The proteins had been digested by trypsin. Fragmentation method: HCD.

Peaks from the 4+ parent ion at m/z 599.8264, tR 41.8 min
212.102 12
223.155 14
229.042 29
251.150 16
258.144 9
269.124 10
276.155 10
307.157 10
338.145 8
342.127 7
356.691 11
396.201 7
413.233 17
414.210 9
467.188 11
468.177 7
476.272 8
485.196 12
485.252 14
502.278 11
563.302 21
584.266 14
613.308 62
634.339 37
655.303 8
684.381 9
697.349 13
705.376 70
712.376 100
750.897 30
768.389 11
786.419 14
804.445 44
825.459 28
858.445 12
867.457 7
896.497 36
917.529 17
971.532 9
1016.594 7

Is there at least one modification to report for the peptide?
Nope.

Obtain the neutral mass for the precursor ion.
The expression (m/z − 1.00728) × 4 evaluates to 2395.276 Da.

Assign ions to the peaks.
212.102 PN internal | 223.155 a2+ | 251.150 b2+ | 258.144 y2-H2O+ | 269.124 PNG internal | 276.155 y2+ | 307.157 b5++ | 356.691 b6++ | 396.201 b3-H2O+ | 413.233 b7++ | 414.210 b3+ | 476.272 y4+ | 485.196 PNGSE internal | 485.252 b4+ | 563.302 y5+ | 584.266 PNGSEV internal | 613.308 b5+ | 634.339 y6+ | 684.381 a6+ | 705.376 y7+ | 712.376 b6+ | 750.897 y15++ | 786.419 y16++ | 804.445 y8+ | 825.459 b7+ | 896.497 b8+ | 917.529 y9+ | 1016.594 y10+

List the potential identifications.
HIYAQVIAPNGSEVLVAASTVEK [very strong]

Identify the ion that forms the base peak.
It is b6+ at m/z 712.376: the first 6 residues (HIYAQV), charge 1+.

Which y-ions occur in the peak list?
y2, y4, y5, y6, y7, y8, y9, y10, y15 and y16.

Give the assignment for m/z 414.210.
The peak at m/z 414.210 is b3+: the first 3 residues (HIY), charge 1+.

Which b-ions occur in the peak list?
b2, b3, b4, b5, b6, b7 and b8.